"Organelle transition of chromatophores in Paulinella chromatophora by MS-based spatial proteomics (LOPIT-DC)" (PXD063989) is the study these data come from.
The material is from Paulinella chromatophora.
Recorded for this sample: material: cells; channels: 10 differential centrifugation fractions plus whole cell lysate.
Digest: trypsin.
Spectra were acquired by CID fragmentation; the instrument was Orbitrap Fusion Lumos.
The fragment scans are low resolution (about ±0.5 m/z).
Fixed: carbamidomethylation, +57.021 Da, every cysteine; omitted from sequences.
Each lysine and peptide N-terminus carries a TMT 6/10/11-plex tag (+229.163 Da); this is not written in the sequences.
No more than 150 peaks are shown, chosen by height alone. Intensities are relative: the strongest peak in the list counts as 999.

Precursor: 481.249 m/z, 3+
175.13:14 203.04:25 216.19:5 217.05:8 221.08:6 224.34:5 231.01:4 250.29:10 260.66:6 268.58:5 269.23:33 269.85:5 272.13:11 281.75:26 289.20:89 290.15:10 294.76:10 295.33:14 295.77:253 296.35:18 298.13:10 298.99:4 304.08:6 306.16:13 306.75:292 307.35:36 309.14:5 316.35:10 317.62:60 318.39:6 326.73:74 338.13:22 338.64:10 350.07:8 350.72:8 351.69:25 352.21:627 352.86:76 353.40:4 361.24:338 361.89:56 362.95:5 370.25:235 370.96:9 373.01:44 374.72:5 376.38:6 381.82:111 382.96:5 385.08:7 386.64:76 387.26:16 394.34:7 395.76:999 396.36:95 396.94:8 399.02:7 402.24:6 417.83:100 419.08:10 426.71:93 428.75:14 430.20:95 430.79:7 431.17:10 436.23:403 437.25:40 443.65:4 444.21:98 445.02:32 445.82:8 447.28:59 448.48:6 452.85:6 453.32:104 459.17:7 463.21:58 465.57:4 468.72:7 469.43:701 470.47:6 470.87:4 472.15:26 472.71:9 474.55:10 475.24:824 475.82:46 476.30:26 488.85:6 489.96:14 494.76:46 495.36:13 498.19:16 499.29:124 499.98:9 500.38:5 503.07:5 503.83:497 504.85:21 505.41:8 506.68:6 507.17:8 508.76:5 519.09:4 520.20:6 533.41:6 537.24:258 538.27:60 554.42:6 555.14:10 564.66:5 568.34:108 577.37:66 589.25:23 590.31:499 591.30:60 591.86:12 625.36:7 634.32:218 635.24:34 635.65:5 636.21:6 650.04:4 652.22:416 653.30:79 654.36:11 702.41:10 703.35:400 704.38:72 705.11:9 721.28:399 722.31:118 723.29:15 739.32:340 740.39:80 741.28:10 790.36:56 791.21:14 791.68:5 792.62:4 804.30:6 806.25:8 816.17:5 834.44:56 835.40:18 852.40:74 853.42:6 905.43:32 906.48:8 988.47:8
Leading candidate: SLCLSDTFNR
Confidence in the match: near certain
PTMs: only the fixed ones
Molecular formula: C58[13C]4H101N16[15N]O20S
Calculated mass: 1440.7234 Da
Matched intensity: 67%
Bond coverage: 7 of 9
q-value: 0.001
Residues the ladder does not order: S1-L2, N9-R10
Ions assigned: 395.76 (b5++), 475.24 (p-H2O+++), 352.21 (b4++), 590.31 (b3+), 503.83 (b7++), 652.22 (y5+), 436.23 (y3+), 703.35 (b4+), 739.32 (y6+), 537.24 (y4+), 295.77 (b3++), 370.25 (y6++), 634.32 (b9++ or y5-H2O+), 568.34 (b8-H2O++), 453.32 (b6++), 417.83 (y7-H2O++), 444.21 (b6-H2O++), 430.20 (b2+), 426.71 (y7++), 289.20 (y2+ or a1+), 740.39 (y6+ 13C), 653.30 (y5+ 13C), 326.73 (y5++), 852.40 (y7+), 704.38 (b4+ 13C), 577.37 (b8++), 538.27 (y4+ 13C), 591.30 (b3+ 13C), 790.36 (b5+), 494.76 (b7-H2O++), 437.25 (y3+ 13C), 269.23 (y4++), 905.43 (b6+), 791.21 (b5+ 13C), 906.48 (b6+ 13C), 853.42 (y7+ 13C)